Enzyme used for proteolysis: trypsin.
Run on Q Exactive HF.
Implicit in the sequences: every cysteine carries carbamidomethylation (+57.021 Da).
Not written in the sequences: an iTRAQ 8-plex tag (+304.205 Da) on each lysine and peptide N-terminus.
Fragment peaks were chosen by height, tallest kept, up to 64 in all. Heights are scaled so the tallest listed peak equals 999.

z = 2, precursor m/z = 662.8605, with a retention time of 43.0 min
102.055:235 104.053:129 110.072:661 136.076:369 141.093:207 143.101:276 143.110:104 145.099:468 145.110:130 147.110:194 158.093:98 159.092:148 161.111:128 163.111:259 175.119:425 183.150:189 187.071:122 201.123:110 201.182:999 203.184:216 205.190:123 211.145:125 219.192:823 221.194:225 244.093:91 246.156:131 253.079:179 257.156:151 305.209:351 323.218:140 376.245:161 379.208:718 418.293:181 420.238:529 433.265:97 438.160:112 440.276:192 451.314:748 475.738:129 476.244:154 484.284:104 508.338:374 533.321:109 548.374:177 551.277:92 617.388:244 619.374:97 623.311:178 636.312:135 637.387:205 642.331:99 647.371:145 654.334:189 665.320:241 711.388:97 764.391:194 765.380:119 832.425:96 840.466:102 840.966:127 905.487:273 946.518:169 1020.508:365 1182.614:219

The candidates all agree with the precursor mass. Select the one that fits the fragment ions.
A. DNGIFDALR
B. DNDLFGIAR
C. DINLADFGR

DINLADFGR, candidate C. Matched fragment ions of the b and y series: 3 for A, 4 for B and 7 for C.

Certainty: 95%
Explained peaks: 175.119 = y1, 379.208 = y3, 905.487 = y8, 420.238 = b1, 533.321 = b2, 647.371 = b3, 946.518 = b6, 158.093 = y1-NH3, 619.374 = a3